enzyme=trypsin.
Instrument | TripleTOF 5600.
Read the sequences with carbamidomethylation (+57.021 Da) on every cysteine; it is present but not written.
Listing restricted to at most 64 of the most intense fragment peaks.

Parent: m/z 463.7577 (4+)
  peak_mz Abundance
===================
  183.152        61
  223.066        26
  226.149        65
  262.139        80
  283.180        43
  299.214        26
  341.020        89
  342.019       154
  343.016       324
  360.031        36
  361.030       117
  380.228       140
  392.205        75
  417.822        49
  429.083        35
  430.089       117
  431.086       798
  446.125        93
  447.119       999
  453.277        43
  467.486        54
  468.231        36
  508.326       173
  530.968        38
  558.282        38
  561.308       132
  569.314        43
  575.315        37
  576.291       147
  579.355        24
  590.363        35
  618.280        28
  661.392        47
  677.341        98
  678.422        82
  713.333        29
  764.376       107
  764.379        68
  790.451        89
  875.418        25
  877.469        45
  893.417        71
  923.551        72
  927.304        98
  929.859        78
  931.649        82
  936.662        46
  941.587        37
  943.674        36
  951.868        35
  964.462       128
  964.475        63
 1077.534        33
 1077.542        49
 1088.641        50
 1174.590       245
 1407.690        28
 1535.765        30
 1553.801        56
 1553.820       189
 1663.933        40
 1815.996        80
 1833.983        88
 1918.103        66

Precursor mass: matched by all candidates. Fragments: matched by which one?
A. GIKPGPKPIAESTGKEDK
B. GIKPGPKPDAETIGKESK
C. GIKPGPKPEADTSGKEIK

A
b and y ions matched in the spectrum: 17 for A, 10 for B and 11 for C.

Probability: 99%
Annotated peaks: 262.139 -> y2, 576.291 -> y5, 677.341 -> y6, 764.379 -> y7, 893.417 -> y8, 964.462 -> y9, 1077.542 -> y10, 1174.590 -> y11, 392.205 -> y11+++, 1553.820 -> y15, 561.308 -> y16+++, 299.214 -> b3, 453.277 -> b5, 678.422 -> b7, 1088.641 -> b11, 530.968 -> b16+++, 569.314 -> b17+++, 558.282 -> y5-H2O, 875.418 -> y8-H2O, 1535.765 -> y15-H2O, 1663.933 -> y16-H2O, 661.392 -> b7-NH3, 941.587 -> b10-H2O, 283.180 -> internal KPG, 380.228 -> internal KPGP, 590.363 -> internal PGPKPI